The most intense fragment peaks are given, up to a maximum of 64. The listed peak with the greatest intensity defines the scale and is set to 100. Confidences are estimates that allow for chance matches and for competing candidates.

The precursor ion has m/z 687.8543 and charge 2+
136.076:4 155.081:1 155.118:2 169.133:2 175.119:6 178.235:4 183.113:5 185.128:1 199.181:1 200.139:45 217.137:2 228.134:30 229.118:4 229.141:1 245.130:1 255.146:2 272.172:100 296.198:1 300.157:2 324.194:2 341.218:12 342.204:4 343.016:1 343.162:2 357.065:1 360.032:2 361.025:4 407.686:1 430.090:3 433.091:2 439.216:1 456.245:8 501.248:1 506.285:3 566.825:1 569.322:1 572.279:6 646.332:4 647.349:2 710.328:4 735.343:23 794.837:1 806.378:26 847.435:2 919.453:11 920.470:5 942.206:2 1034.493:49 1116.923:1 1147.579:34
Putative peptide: NLIDLAYANDPR (0.99)
Formula: C60H95N17O20
Monoisotopic mass: 1373.6939 Da
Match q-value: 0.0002
Species: Trichoplusia ni
Annotated peaks:
y(2)	272.172
y(9)	1034.493
a(2)	200.139
y(10)	1147.579
b(2)	228.134
y(7)	806.378
y(6)	735.343
b(3)	341.218
y(8)	919.453
b(4)	456.245
y(1)	175.119
y(5)	572.279
imm Y	136.076
int(LID)	342.204
int(ID)	229.118
b(3)-NH3	324.194
y(2)-NH3	255.146
int(DLA)	300.157
int(LA)	185.128
b(4)-NH3	439.216

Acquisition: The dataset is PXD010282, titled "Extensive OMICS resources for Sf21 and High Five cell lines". Species in the dataset: Spodoptera frugiperda and Trichoplusia ni. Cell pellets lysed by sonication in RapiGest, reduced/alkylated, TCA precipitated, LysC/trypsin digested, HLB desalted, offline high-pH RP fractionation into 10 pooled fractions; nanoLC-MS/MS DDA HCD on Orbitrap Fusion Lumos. Sample details: strain: High Five; material: cells; extract: tryptic peptides, high pH reversed-phase prefractionated; method: MaxQuant Andromeda peak list, HCD FTMS. The protease used was trypsin. Multiply charged fragments may be listed at their singly charged m/z, since the data were charge-deconvoluted.